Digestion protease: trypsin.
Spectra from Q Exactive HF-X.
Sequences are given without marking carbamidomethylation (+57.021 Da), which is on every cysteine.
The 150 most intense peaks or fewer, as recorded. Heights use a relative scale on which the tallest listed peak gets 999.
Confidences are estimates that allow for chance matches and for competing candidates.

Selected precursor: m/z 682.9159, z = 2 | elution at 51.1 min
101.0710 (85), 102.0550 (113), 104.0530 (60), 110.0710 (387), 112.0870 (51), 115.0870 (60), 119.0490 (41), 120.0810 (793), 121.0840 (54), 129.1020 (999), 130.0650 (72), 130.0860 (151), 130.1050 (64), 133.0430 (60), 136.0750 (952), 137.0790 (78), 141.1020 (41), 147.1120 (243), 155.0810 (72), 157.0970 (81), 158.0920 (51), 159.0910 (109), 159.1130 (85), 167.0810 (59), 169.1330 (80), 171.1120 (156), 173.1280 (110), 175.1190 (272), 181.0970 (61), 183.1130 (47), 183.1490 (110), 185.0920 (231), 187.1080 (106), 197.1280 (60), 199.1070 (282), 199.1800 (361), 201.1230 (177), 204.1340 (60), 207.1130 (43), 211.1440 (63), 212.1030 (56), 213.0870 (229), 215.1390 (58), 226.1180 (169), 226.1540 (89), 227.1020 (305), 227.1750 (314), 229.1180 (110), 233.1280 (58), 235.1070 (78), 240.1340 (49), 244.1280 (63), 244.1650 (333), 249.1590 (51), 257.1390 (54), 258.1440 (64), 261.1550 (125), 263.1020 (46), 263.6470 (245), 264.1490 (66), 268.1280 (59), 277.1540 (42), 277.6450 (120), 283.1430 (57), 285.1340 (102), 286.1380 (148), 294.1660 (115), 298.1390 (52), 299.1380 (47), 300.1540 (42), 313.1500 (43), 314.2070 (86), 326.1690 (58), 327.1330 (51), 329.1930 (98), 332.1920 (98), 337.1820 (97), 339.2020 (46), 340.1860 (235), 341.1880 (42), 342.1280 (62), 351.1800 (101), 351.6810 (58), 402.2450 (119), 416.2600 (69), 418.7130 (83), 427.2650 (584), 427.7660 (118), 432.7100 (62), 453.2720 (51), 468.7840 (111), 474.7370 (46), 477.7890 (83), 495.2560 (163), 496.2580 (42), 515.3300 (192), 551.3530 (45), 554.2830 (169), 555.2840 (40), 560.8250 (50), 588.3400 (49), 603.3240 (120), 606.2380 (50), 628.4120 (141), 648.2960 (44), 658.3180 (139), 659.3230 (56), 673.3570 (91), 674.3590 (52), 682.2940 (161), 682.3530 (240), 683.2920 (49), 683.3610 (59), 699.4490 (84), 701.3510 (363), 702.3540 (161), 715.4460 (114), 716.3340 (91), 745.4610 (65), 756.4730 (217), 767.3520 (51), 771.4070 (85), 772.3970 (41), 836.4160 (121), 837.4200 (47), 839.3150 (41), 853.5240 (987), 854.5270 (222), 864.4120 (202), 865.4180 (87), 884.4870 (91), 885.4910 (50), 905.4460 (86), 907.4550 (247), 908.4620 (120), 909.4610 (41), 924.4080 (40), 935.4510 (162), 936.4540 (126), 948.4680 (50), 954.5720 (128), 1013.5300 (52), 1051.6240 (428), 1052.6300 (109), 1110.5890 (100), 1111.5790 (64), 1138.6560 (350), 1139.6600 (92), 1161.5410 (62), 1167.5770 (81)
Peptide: ILSPTPGALVQLR
Confidence: 99%
Elemental formula: C62H109N17O17 | Monoisotopic mass: 1363.8187 Da | Explained intensity: 28% | Backbone bonds with an ion: 10 of 12 | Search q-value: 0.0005 | Neutral mass: 1363.817 Da | Order not fixed by the main ion series: Q11-L12
Peak assignments:
mz,ion
175.1190,y1
416.2600,y3
515.3300,y4
628.4120,y5
699.4490,y6
756.4730,y7
853.5240,y8
427.2650,y8 2+
954.5720,y9
477.7890,y9 2+
1051.6240,y10
1138.6560,y11
227.1750,b2
314.2070,b3
158.0920,y1-NH3
468.7840,y9-H2O 2+
560.8250,y11-H2O 2+
199.1800,a2
226.1180,int. PGA
268.1280,int. SPT-H2O
286.1380,int. SPT
339.2020,int. PGAL
101.0710,imm(Q)
112.0870,imm(R-NH3)
427.7660,y8 2+ M+1
854.5270,y8 M+1
1052.6300,y10 M+1
1139.6600,y11 M+1